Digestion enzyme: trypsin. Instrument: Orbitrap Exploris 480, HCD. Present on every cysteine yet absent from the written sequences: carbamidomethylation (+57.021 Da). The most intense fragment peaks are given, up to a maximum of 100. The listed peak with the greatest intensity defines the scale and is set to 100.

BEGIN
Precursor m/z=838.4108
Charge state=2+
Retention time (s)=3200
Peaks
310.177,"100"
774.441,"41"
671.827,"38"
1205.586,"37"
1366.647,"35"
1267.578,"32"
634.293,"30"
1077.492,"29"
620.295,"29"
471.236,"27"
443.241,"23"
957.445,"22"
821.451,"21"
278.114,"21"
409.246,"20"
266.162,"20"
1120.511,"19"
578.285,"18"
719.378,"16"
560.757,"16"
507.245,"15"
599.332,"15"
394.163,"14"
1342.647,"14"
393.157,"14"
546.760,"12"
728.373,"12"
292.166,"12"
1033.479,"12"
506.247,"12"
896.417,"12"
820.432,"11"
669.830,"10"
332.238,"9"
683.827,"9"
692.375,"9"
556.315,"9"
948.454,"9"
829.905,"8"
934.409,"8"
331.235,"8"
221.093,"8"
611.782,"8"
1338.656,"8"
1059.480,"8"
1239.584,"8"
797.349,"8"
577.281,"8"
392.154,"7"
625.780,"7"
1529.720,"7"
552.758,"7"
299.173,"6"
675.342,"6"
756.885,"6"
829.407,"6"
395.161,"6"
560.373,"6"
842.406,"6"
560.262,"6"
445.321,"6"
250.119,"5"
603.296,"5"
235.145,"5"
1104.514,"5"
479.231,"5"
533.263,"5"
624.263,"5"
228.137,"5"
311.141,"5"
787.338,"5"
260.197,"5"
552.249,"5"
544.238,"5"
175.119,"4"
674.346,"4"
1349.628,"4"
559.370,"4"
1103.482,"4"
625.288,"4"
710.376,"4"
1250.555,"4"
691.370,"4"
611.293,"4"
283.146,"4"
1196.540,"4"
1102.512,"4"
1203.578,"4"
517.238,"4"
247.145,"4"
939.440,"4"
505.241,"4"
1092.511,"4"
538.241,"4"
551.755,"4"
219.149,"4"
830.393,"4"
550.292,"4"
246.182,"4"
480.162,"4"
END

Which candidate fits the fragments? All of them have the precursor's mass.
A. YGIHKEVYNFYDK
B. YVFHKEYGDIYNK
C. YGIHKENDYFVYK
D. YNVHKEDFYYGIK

C = YGIHKENDYFVYK. The counts of b and y ions that match are 12 for A, 2 for B, 24 for C and 7 for D.

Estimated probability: 0.99
Peak labels: 219.149: FV-CO internal, 221.093: b2, 247.145: FV internal, 266.162: HK internal, 283.146: YF-CO internal, 292.166: y2-H2O, 310.177: y2, 311.141: YF internal, 409.246: y3, 443.241: a4, 471.236: b4, 479.231: b8 2+, 551.755: b9-H2O 2+, 552.249: b9-NH3 2+, 556.315: y4, 560.757: b9 2+, 599.332: b5, 603.296: y9 2+, 625.288: b10-H2O 2+, 625.780: b10-NH3 2+, 634.293: b10 2+, 671.827: y10 2+, 683.827: b11 2+, 719.378: y5, 728.373: b6, 756.885: y12 2+, 829.407: precursor-H2O 2+, 829.905: precursor-NH3 2+, 939.440: b8-H2O, 948.454: y7, 957.445: b8, 1059.480: y8-H2O, 1077.492: y8, 1092.511: a9, 1103.482: b9-NH3, 1120.511: b9, 1205.586: y9, 1239.584: a10, 1250.555: b10-NH3, 1267.578: b10, 1338.656: a11, 1342.647: y10, 1349.628: b11-NH3, 1366.647: b11, 1529.720: b12